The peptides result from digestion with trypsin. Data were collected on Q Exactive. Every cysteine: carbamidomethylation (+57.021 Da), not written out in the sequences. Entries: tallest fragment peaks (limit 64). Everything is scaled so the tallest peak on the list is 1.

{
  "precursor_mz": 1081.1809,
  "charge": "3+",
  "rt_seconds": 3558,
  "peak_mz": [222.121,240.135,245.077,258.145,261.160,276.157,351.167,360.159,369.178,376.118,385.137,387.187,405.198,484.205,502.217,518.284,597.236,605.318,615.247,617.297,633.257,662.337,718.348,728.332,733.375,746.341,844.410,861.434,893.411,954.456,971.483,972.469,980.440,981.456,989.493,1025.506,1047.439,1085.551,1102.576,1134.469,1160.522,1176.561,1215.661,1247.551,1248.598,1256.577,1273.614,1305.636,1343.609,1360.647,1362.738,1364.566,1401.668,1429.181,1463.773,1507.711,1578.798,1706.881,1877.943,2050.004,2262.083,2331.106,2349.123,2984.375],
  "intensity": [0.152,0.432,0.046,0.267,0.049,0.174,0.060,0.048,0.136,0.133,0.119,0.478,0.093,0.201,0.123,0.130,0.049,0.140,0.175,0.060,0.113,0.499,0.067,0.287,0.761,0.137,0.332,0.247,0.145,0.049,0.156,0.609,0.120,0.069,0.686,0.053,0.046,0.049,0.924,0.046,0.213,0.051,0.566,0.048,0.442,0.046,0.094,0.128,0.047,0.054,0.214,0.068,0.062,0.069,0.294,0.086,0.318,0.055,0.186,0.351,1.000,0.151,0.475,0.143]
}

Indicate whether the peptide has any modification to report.
No reportable modification.

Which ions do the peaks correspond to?
240.135 -> b2-H2O | 245.077 -> internal ED | 258.145 -> b2 | 261.160 -> internal IF | 276.157 -> y2 | 360.159 -> internal DMI | 369.178 -> b3-H2O | 376.118 -> internal EDM | 385.137 -> internal PDGD | 387.187 -> b3 | 405.198 -> y3 | 484.205 -> b4-H2O | 502.217 -> b4 | 518.284 -> y4 | 605.318 -> y5 | 615.247 -> b5-H2O | 633.257 -> b5 | 662.337 -> y6 | 718.348 -> a6 | 728.332 -> b6-H2O | 733.375 -> y7 | 746.341 -> b6 | 844.410 -> y8-NH3 | 861.434 -> y8 | 893.411 -> b7 | 971.483 -> y9-H2O | 972.469 -> y9-NH3 | 980.440 -> b8 | 989.493 -> y9 | 1025.506 -> y19++ | 1085.551 -> y10-NH3 | 1102.576 -> y10 | 1215.661 -> y11 | 1248.598 -> y23++ | 1362.738 -> y12 | 1364.566 -> b12 | 1463.773 -> y13 | 1578.798 -> y14 | 1706.881 -> y15 | 1877.943 -> y17 | 2050.004 -> y19 | 2262.083 -> y21 | 2331.106 -> y22-H2O | 2349.123 -> y22 | 2984.375 -> y27

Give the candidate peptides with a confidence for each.
EKEDMIFSPDGDGNKDTFLIQQAGSLEEK, secure

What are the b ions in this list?
b2, b3, b4, b5, b6, b7, b8 and b12.